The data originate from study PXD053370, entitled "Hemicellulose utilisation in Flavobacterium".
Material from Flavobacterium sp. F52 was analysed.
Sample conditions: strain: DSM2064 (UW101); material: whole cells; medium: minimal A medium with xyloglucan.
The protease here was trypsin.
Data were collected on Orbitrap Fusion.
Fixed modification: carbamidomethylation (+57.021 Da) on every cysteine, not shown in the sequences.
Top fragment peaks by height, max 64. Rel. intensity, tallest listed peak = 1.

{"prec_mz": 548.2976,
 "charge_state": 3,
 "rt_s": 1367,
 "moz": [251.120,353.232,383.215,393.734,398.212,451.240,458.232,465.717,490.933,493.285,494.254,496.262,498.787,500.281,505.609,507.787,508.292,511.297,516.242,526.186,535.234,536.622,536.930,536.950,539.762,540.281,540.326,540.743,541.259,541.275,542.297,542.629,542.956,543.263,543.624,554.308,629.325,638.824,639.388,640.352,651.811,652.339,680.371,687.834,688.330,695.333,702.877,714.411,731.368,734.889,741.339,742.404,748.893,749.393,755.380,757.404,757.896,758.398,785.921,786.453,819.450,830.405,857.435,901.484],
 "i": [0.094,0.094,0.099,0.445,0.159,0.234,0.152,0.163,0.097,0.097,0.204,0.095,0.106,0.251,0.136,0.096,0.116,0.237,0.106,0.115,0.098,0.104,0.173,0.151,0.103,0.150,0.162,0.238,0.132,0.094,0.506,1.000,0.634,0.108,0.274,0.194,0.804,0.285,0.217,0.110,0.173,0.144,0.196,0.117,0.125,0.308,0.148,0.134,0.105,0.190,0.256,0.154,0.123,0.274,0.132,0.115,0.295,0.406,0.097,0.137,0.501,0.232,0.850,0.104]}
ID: RLTEELDFKLNHK
Probability: 0.99
Other possibilities: none
Elemental formula: C73H119N21O22
Calculated mass: 1641.8839 Da
Cleavages seen: 10 of 12
Order taken from the database: L2-E4
Explained peaks: parent-NH3(3+) at 542.629 | b_7 at 857.435 | b_5 at 629.325 | parent-H2O(3+) at 542.297 | y_6(2+) at 393.734 | b_4 at 500.281 | y_4 at 511.297 | y_7(2+) at 451.240 | y_5 at 639.388 | b_11(2+) at 680.371 | y_12-H2O(2+) at 734.889 | y_3 at 398.212 | b_6 at 742.404 | y_6 at 786.453 | a_6 at 714.411 | b_12(2+) at 748.893 | y_8(2+) iso1 at 508.292 | y_8-H2O(2+) at 498.787 | y_7 at 901.484 | y_4-H2O at 493.285 | y_8(2+) at 507.787 | y_12(3+) at 496.262 | b_3-H2O at 353.232